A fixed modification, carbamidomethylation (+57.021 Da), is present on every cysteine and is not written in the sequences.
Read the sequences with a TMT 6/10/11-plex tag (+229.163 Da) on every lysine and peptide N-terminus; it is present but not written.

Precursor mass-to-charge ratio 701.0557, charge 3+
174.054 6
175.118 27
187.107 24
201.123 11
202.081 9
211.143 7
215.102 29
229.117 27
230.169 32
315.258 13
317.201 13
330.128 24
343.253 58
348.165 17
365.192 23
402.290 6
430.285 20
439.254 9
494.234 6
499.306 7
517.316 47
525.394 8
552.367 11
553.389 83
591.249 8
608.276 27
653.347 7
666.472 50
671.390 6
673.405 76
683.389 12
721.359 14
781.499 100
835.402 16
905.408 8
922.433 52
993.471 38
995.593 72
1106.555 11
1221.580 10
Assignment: LPLIDVDLASNINEW[+3.9949]R - 90%
Chemical formula: C91[13C]4H154N23[15N]O29
Calculated mass: 2100.1418 Da
Bonds covered: 14 of 15
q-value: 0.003
Protein match: C2 domain-containing protein (NEMVEDRAFT_v1g136185, A7SX17)
Location: 188-203
Organism: Nematostella vectensis
Identified fragments: y1 = 175.12, y2 = 365.19, y3 = 494.23, y4 = 608.28, y5 = 721.36, y6 = 835.40, y7 = 922.43, y8 = 993.47, y9 = 1106.56, y10 = 1221.58, b1 = 343.25, b3 = 553.39, b4 = 666.47, b5 = 781.50, b7 = 995.59, y2-17 = 348.17, y4-17 = 591.25, y7-17 = 905.41, a1 = 315.26, a3 = 525.39, internal-DV-28 = 187.11, internal-ID-28 = 201.12, internal-SN = 202.08, internal-PL = 211.14, internal-DV = 215.10, internal-ID = 229.12, internal-DVD = 330.13, internal-PLID = 439.25, internal-PLIDVD = 653.35, cleaved tag = 230.17

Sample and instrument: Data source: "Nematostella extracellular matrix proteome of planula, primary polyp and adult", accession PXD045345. Organism(s): Nematostella vectensis. Sample details: material: decellularized mesoglea (extracellular matrix). Digestion of the proteins employed trypsin. MS/MS acquired on Q Exactive.